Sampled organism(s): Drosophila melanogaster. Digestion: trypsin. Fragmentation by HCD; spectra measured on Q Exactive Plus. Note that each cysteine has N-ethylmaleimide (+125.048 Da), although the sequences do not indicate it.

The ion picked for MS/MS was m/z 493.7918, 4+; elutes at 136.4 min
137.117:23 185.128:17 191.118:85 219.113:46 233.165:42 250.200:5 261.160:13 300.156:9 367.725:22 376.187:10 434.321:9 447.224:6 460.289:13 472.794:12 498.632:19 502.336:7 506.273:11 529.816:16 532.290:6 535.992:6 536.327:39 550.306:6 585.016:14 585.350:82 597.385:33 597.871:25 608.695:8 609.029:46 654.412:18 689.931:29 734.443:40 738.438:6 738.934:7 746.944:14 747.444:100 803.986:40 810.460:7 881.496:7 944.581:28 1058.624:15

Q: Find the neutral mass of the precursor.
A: 1971.138 Da; that is (m/z − 1.00728) times 4.

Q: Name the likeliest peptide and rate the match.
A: FAFLDALK(+8.01)NPLHYLK(+8.01)R(+10.01) 0.99

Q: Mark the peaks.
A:
185.13 → y1+
191.12 → a2+
219.11 → b2+
233.17 → FL-CO internal
250.20 → LK(+8.01) internal
261.16 → FL internal
300.16 → LDA internal
367.73 → y5++
376.19 → FLD internal
434.32 → y3+
447.22 → AFLD internal
460.29 → y11+++
472.79 → y7++
498.63 → y12+++
506.27 → b9-NH3++
529.82 → y8++
536.33 → y13+++
585.35 → y14+++
597.39 → y4+
597.87 → y9++
609.03 → y15+++
654.41 → y10++
689.93 → y11++
734.44 → y5+
738.44 → y12-H2O++
738.93 → y12-NH3++
747.44 → y12++
803.99 → y13++
944.58 → y7+
1058.62 → y8+

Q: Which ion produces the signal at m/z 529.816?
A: The peak at m/z 529.816 belongs to y8++, i.e. the last 8 residues (NPLHYLKR), charge 2+.